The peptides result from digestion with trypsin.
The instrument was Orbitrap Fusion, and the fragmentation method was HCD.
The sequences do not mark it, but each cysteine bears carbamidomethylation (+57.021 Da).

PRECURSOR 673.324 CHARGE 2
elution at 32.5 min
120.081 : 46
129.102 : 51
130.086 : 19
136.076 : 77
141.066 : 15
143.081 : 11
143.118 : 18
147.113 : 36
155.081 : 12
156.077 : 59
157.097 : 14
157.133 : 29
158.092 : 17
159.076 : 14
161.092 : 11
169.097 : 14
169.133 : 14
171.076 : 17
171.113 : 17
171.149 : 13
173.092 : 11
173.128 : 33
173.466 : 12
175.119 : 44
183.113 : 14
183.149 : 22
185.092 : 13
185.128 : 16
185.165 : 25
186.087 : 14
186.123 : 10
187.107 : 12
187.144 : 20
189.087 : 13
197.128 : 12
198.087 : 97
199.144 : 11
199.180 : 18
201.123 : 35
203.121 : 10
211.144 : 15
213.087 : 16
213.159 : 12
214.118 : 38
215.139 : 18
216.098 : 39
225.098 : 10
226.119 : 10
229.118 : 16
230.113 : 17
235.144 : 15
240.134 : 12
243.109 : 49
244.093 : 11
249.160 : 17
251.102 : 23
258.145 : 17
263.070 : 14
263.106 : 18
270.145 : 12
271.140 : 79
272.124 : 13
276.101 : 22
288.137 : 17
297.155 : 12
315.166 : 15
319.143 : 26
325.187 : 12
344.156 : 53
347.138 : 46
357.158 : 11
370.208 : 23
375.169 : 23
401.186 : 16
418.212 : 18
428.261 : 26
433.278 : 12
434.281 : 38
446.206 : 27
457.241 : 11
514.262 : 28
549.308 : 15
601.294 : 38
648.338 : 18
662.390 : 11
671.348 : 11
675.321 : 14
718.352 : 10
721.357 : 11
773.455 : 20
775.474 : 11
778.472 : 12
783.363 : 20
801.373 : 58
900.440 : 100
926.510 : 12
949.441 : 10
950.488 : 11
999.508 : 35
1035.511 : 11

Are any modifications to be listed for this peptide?
No, none to report.

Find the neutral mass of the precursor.
1344.633 Da. Working: subtract the proton mass 1.00728 from the m/z, then multiply by 2.

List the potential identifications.
- ASGMVVEASGLTSH - near certain

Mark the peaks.
y1 156.08 | y2 243.11 | y3 344.16 | y4 457.24 | y5 514.26 | y6 601.29 | y8 801.37 | y8++ 401.19 | y9 900.44 | y10 999.51 | b2 159.08 | b3 216.10 | b4 347.14 | b5 446.21 | y2-H2O 225.10 | y8-H2O 783.36 | b2-H2O 141.07 | b3-H2O 198.09 | a4 319.14 | a5 418.21 | internal-SGL-H2O 240.13 | internal-SGL 258.15 | internal-SGM 276.10 | internal-GMV 288.14 | internal-SGMV 375.17

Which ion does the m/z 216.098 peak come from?
At m/z 216.098: b3, corresponding to the first 3 residues (ASG), charge 1+.

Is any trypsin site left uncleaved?
It has none.